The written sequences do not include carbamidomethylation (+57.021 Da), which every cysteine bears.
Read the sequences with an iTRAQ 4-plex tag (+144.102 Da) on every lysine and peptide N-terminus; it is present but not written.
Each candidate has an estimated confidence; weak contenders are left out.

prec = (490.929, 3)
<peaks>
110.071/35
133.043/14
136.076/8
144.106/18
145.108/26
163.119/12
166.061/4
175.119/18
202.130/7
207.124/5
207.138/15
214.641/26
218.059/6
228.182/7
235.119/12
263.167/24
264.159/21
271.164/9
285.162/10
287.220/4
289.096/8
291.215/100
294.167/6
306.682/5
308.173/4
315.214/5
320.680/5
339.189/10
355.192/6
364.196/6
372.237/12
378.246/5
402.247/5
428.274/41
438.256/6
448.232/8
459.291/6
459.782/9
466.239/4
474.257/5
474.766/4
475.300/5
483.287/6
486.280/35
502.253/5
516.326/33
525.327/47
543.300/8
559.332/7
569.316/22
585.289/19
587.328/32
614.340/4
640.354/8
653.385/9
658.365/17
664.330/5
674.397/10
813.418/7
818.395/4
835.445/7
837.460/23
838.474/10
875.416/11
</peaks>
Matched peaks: y1 (291.215); y2 (428.274); y2 2+ (214.641); y3 (525.327); y3 2+ (263.167); y5 (653.385); y6 (813.418); b1 (202.130); b2 (315.214); b3 (372.237); b4 (486.280); b5 (587.328); b6 (658.365); b7 (818.395); b8 (875.416); b5-H2O (569.316); b6-H2O (640.354); a2 (287.220); a5 (559.332); int(PH-CO) (207.124); int(CG) (218.059); int(PH) (235.119); int(ACG) (289.096); immonium H (110.071); immonium C(cam) (133.043); whole tag (145.108)
Best hit: GLGNTACGAPHK [secure, 99%]
Formula: C56[13C]6H103N19[15N]2O18S
Intensity explained: 60%
Backbone bonds with an ion: 11 of 11
Source protein: Maestro heat-like repeat-containing protein family member 2B (Mroh2b, Q7M6Y6)
Organism: Mus musculus

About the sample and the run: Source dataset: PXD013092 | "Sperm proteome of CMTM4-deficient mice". Derived from Mus musculus. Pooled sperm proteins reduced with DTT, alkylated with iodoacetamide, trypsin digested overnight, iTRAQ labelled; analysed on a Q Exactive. Experimental condition: material: sperm; itraq mix: Cmtm4 knockout and wild type. Digestion: trypsin. MS instrument: Q Exactive.